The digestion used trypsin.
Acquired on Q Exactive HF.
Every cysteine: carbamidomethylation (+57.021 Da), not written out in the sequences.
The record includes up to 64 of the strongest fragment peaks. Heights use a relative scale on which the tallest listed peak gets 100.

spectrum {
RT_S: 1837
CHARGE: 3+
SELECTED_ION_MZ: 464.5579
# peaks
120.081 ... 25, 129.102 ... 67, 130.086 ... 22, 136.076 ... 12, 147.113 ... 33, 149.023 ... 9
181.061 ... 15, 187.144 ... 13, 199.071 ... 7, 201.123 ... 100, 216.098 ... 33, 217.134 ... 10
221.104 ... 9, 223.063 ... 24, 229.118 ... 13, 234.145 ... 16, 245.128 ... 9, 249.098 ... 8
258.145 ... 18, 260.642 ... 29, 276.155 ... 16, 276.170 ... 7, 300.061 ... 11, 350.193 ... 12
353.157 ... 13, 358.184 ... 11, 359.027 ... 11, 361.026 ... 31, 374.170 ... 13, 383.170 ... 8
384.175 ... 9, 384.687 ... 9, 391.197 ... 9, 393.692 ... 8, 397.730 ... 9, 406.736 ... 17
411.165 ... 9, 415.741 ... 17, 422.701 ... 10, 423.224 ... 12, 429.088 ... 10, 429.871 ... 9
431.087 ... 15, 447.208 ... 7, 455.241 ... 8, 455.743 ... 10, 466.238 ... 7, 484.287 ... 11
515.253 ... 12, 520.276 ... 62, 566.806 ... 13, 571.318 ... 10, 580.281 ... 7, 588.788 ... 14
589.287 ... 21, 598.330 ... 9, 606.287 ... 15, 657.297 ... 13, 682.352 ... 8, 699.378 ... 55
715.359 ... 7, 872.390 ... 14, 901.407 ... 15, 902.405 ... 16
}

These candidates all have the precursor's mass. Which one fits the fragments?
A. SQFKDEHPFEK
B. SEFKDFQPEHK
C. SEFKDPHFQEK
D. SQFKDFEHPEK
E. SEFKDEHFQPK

SQFKDEHPFEK, labeled A. The counts of b and y ions that match are 12 for A, 1 for B, 2 for C, 8 for D and 1 for E.

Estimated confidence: 0.99
Peak annotations: y1-H2O+ = 129.102, y4+ = 520.276, b2+ = 216.098, y1+ = 147.113, y4++ = 260.642, F immonium = 120.081, y1-NH3+ = 130.086, y2-H2O+ = 258.145, y2+ = 276.155, y7+ isotope = 902.405, b5+ = 606.287, y7+ = 901.407, y9++ = 588.788, b7+ = 872.390, internal-PFE = 374.170, y3+ = 423.224, y8++ = 515.253, y6-H2O++ = 384.687, internal-FKD = 391.197, y6++ = 393.692, b2-NH3+ = 199.071